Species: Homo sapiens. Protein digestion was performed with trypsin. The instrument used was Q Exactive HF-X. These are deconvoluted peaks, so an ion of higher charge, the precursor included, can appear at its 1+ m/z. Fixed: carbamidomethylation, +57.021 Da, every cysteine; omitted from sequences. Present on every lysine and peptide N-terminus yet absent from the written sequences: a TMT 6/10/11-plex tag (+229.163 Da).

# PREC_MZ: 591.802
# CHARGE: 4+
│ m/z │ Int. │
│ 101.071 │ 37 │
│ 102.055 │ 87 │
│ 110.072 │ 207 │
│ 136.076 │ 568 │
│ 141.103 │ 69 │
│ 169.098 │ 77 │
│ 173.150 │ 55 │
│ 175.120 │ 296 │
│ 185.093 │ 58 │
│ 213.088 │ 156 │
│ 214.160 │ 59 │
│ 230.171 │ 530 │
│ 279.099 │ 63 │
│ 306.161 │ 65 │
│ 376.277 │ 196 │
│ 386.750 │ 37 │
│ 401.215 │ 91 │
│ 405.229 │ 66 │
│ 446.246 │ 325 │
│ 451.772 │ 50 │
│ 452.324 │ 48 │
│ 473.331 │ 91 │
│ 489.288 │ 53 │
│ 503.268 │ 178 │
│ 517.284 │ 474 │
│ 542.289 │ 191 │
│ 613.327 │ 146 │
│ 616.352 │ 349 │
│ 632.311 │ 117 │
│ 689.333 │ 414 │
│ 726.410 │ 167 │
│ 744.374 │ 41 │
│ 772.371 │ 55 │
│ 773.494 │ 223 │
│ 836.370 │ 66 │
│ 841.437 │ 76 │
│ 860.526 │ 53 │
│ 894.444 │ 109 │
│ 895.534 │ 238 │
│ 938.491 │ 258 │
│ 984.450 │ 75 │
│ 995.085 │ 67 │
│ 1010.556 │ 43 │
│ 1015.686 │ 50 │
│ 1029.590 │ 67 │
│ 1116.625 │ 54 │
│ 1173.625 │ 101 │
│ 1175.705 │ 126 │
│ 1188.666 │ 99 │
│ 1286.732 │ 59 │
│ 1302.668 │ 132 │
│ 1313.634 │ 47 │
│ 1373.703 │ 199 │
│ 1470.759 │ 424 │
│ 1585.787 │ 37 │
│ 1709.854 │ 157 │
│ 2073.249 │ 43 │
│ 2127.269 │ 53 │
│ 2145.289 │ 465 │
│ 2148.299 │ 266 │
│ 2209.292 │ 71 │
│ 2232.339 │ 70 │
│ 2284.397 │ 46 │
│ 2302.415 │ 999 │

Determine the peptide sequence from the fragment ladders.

Charge 4+ and m/z 591.802 put the neutral mass of the precursor at 2363.179 Da.

y ions read from the C-terminal end; the starting point is water plus a proton (19.018):
y1 175.120: +156.102 = R
y3 401.215: +226.095 = a mass that would fit E + P
y5 895.534: +494.319 = a mass that would fit H + K(+229.16)
y6 1010.556: +115.022 = D
y7 1173.625: +163.069 = Y
y8 1302.668: +129.043 = E
y9 1373.703: +71.035 = A
y10 1470.759: +97.056 = P
y11 1585.787: +115.028 = D
Taking the last y ion from MH+ leaves 778.40 = an unassigned stretch

We read the b series from the N-terminus, starting from a proton (1.007):
b2 446.246: +445.239 = a mass that would fit D + T, or E + S, after taking off the terminal +229.16
b3 517.284: +71.038 = A
b4 616.352: +99.068 = V
b6 894.444: +278.092 = a mass that would fit D + Y, or F + M, or M + M(+15.99)

The complement of y 1585.787 lies 163.05 from b 616.352: Y

The steps fix (445.239 Da)AVYDPAEYD(494.319 Da)(226.095 Da)R, where a mass stands for residues that they leave open.

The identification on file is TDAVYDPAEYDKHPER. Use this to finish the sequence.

- [+229.1629]-TD: calculated 445.238, observed 445.239
- K[+229.1629]H: calculated 494.317, observed 494.319
- PE: calculated 226.095, observed 226.095
The peptide's calculated mass is 2363.180 Da.

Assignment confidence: very strong
What each peak is: 102.055: imm. E, 110.072: imm. H, 136.076: imm. Y, 175.120: y1, 230.171: intact tag, 401.215: y3, 446.246: b2, 489.288: a3, 517.284: b3, 616.352: b4, 894.444: b6, 895.534: y5, 1010.556: y6, 1173.625: y7, 1302.668: y8, 1373.703: y9, 1470.759: y10, 1585.787: y11